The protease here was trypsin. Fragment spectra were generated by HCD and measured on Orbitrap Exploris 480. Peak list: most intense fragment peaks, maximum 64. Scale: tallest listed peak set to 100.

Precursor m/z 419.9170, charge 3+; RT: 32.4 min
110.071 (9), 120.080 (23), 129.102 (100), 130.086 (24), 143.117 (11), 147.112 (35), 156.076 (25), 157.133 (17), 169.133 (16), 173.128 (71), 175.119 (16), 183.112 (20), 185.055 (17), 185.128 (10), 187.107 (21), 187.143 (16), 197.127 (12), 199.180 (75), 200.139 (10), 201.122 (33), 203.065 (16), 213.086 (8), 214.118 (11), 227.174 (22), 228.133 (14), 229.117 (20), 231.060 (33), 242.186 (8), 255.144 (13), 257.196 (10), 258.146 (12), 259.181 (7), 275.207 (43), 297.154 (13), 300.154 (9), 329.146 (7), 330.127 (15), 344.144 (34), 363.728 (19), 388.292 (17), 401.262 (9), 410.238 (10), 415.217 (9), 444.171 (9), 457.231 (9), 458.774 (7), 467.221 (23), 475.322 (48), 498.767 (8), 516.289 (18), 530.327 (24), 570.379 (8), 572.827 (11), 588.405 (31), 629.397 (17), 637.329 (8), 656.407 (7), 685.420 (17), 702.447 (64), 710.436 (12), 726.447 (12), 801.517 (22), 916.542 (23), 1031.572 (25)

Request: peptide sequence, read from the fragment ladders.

The neutral mass calculated from the precursor m/z 419.9170 and charge 3+ is 1256.729 Da.

The y series is read from the C-terminus and starts from water plus a proton (19.018):
y1 147.112: +128.094 = K
y2 275.207: +128.095 = K
y3 388.292: +113.085 = L/I
y4 475.322: +87.030 = S
y5 588.405: +113.083 = L/I
y6 702.447: +114.042 = N
y7 801.517: +99.070 = V
y8 916.542: +115.025 = D
y9 1031.572: +115.030 = D
From the final y ion to the full peptide (MH+): 226.16 = a gap consistent with L/I + L/I

The b-ion series, read from the N-terminus, with a start of 1.007 (one proton):
b2 227.174: +226.167 = a gap consistent with L/I + L/I
b4 457.231: +230.057 = a gap consistent with D + D

Putting the steps together: [226.167]DDVNLSLKK. This is not a full sequence. Mass does not tell L from I, so L stands for either.

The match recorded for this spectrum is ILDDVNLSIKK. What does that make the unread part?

The gap of 226.167 is IL, calculated 226.168.
Its calculated mass is 1256.734 Da, and the precursor gives 1256.729.

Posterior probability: 99%
Assignments:
y1: 147.112
y2: 275.207
y3: 388.292
y4: 475.322
y5: 588.405
y6: 702.447
y7: 801.517
y7(2+): 401.262
y8: 916.542
y8(2+): 458.774
y9: 1031.572
y9(2+): 516.289
y10(2+): 572.827
b2: 227.174
b4: 457.231
y1-18: 129.102
y1-17: 130.086
y2-18: 257.196
y6-17: 685.420
a2: 199.180
int(DVN): 329.146
int(DDV): 330.127
int(LDD): 344.144
int(DDVN): 444.171